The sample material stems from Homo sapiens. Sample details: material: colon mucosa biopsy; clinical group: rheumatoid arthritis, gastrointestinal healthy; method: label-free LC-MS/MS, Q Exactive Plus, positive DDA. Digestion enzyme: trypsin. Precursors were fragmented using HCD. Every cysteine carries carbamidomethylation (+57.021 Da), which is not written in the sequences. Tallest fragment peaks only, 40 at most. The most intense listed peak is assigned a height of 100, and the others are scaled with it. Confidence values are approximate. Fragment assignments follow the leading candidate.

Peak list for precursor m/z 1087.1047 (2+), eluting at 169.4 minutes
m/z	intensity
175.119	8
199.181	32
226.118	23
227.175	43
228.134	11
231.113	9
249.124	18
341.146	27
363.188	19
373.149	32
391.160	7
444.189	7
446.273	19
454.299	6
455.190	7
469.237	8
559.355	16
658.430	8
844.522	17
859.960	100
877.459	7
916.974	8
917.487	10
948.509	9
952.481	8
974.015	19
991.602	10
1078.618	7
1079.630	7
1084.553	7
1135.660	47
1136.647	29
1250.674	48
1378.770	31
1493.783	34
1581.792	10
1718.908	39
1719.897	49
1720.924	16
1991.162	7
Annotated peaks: 859.960 (y16++), 1719.897 (y16 isotope), 1250.674 (y12), 1135.660 (y11), 227.175 (b2), 1718.908 (y16), 1493.783 (y14), 199.181 (a2), 1378.770 (y13), 341.146 (internal PQD), 226.118 (internal PQ), 446.273 (y4), 844.522 (y8), 559.355 (y5), 228.134 (internal LN), 991.602 (y9), 175.119 (y1), 658.430 (y6), 469.237 (internal PQDK), 916.974 (y17++), 1079.630 (y10 isotope), 1078.618 (y10), 455.190 (internal NPQD), 454.299 (b4)
Proposed peptide: ILLNPQDKDGSFSVVITGLR selected as M+1
Match confidence: 85%
Could also be: ILLN[Deamidated]PQDKDGSFSVVITGLR 5%
A deamidated peptide is hard to tell from a heavier isotope of the unmodified one.
Modifications: none; Calculated monoisotopic mass: 2171.1950 Da; Share of listed intensity explained: 74%; Cleavages seen: 14 of 19; Stretches of unproven order: P5-Q6, S13-V14, T17-L19